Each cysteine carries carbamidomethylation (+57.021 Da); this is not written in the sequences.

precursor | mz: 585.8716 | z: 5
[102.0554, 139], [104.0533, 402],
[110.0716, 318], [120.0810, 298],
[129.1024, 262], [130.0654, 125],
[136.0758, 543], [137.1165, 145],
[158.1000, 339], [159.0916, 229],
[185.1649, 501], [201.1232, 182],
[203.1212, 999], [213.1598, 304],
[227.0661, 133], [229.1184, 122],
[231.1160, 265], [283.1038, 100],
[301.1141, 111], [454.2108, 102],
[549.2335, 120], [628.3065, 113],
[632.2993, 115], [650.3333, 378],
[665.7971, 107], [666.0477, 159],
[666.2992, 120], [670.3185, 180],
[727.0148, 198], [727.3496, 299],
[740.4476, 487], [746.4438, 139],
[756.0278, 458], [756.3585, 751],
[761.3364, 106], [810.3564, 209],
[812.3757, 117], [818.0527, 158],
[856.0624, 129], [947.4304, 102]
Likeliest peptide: MVEDGQSGDLEKKADEVFHCPVCFK, probability 90%
Chemical formula: C125H193N33O42S3
Calculated monoisotopic mass: 2924.3143 Da
Error: +2.5 ppm
Explained intensity: 54%
Bond coverage: 8 of 24
Protein: Ras-responsive element-binding protein 1 (RREB1, Q92766)
Position in protein: 191-215
Marked peaks:
102.0554  imm E
104.0533  imm M
110.0716  imm H
120.0810  imm F
129.1024  y1-H2O
203.1212  a2
231.1160  b2
301.1141  internal-DGQ
454.2108  y3
650.3333  y5
727.0148  y18(3+)
727.3496  y18(3+) iso1
756.0278  y19(3+)
756.3585  y19(3+) iso1
810.3564  y6
856.0624  y22(3+)
947.4304  y7

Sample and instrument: Sample: Homo sapiens. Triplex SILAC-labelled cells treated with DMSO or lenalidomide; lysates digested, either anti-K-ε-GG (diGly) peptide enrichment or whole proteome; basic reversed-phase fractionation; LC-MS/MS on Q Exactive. Conditions of this sample: extract: whole proteome; method: triplex SILAC (light/medium/heavy), basic reversed-phase fractionation, Q Exactive; silac mix: light DMSO, medium lenalidomide 1 uM, heavy lenalidomide 10 uM; fraction: 03. The proteins underwent trypsin digestion. Fragmentation was carried out by HCD.